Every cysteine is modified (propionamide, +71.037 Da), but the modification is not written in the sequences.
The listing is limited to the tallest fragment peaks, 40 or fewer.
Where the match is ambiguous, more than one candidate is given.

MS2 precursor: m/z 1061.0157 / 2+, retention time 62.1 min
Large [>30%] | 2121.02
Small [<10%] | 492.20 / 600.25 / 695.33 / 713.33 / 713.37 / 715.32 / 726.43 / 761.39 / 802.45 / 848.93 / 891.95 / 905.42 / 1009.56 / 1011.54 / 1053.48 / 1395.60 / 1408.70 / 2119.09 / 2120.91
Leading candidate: GPDGVCIPCQPGEPGQLVGR, weak, 60%
Neutral mass: 2120.017 Da
Interpreted peaks: b6 (600.25), b7-H2O (695.33), b7 (713.33), y7 (726.43), y14++ (761.39), y10 (1009.56), b13 (1395.60), y13 (1408.70), parent (2121.02)

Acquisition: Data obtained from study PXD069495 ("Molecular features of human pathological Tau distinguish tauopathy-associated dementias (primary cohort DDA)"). The origin of the sample is Homo sapiens. Recorded for this sample: material: cerebral cortex; clinical group: chronic traumatic encephalopathy; extract: sarkosyl-insoluble fraction. The peptides come from proteins digested with trypsin. The mass spectrometer used for acquisition was timsTOF Pro.